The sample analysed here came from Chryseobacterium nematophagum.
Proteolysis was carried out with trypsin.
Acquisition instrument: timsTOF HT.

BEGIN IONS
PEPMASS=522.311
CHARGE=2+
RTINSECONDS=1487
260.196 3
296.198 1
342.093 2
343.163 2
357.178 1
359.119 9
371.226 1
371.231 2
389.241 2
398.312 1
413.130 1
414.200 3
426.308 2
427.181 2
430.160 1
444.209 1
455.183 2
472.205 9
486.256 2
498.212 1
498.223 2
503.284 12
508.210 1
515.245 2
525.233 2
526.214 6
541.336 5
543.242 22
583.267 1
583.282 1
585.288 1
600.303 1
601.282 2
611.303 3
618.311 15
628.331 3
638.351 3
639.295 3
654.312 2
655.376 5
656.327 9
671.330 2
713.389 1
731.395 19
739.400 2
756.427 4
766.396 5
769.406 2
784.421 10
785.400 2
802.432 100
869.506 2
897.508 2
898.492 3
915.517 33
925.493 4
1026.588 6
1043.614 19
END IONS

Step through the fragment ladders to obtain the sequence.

The neutral mass calculated from the precursor m/z 522.311 and charge 2+ is 1042.607 Da.

Take water plus a proton (19.018) as the start and read the y series from the C-terminus:
y2 260.196: +241.178 = a gap that could be K + L/I
y3 389.241: +129.045 = E
y4 503.284: +114.043 = N
y5 618.311: +115.027 = D
y6 731.395: +113.084 = L/I
y7 802.432: +71.037 = A
y8 915.517: +113.085 = L/I
From the last y ion up to MH+: 128.10 = K

b series read N-terminus first; origin at a proton (1.007):
b 426.308: +425.301 = a gap (residues unknown)
b 541.336: +115.028 = D
b 655.376: +114.040 = N
b 784.421: +129.045 = E
b 897.508: +113.087 = L/I
Subtract the last b ion from the whole peptide (MH+, less water): 128.10 = K

KIAIDNEIK matches; calculated mass 1042.602 Da. Telling L from I takes more than these masses.

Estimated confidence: confident
Assigned peaks: [(260.20, "y2"), (296.20, "b3-NH3"), (343.16, "IDN internal"), (357.18, "NEI internal"), (359.12, "DNE internal"), (371.23, "y3-H2O"), (389.24, "y3"), (398.31, "a4"), (414.20, "AIDN internal"), (426.31, "b4"), (472.21, "IDNE internal"), (486.26, "y4-NH3"), (503.28, "y4"), (541.34, "b5"), (600.30, "y5-H2O"), (601.28, "y5-NH3"), (618.31, "y5"), (638.35, "b6-NH3"), (655.38, "b6"), (713.39, "y6-H2O"), (731.40, "y6"), (756.43, "a7"), (784.42, "b7"), (785.40, "y7-NH3"), (802.43, "y7"), (869.51, "a8"), (897.51, "b8"), (898.49, "y8-NH3"), (915.52, "y8"), (1043.61, "precursor")]